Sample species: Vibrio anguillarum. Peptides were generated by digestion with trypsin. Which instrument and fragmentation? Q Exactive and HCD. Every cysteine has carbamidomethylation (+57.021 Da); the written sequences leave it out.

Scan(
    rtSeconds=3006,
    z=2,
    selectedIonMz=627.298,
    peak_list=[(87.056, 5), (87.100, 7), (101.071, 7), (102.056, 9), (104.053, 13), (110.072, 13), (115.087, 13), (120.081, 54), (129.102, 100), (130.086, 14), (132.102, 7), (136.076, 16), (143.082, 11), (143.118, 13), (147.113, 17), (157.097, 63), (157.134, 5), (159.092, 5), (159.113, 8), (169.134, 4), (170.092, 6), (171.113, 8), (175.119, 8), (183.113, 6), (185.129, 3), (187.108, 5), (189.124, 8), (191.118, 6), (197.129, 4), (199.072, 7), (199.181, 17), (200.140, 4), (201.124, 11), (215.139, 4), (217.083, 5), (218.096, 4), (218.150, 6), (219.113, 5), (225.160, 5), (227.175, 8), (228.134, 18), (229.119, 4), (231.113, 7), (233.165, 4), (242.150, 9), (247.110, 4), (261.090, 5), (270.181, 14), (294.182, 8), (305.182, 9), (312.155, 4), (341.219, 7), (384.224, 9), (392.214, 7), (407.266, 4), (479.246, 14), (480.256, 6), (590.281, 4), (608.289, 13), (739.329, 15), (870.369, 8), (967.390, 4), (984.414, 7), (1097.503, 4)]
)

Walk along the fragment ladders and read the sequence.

The precursor's neutral mass is 1252.581 Da, given m/z 627.298 and charge 2+.

y series, reading in from the C-terminus, initial value water plus a proton (19.018):
y1 147.113: +128.095 = K
y2 218.150: +71.037 = A
y3 305.182: +87.032 = S
y4 392.214: +87.032 = S
y5 479.246: +87.032 = S
y6 608.289: +129.043 = E
y7 739.329: +131.040 = M
y8 870.369: +131.040 = M
y9 984.414: +114.045 = N
y10 1097.503: +113.089 = L/I
MH+ - last y ion: 156.09 = a gap (could be R, or G + V, in either order)

b ladder, read from the N-terminal end, beginning with a proton (1.007):
b(n) 157.097: +156.090 = a gap (could be R, or G + V, in either order)
b(n) 270.181: +113.084 = L/I
b(n) 384.224: +114.043 = N

So far the sequence reads [gap 156.090]LNMMESSSAK, with masses in place of the unread parts. Each L may be isoleucine.

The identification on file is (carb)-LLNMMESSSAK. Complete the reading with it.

(carb)-L weighs 156.090, for the gap of 156.090.
Calculated mass 1252.579 Da; observed 1252.581 Da.

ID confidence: strong, 90%
Assignments: a1+ = 129.102, b1+ = 157.097, int(LN) = 228.134, y1+ = 147.113, y7+ = 739.329, y5+ = 479.246, b2+ = 270.181, y1-NH3+ = 130.086, y6+ = 608.289, M immonium = 104.053, y2-NH3+ = 201.124, b3+ = 384.224, y3+ = 305.182, E immonium = 102.056, y8+ = 870.369, y9+ = 984.414, y4+ = 392.214, int(ES-H2O) = 199.072, y2+ = 218.150, N immonium = 87.056, int(ME) = 261.090, int(ES) = 217.083, y9-NH3+ = 967.390, y10+ = 1097.503, y2-H2O+ = 200.140, y6-H2O+ = 590.281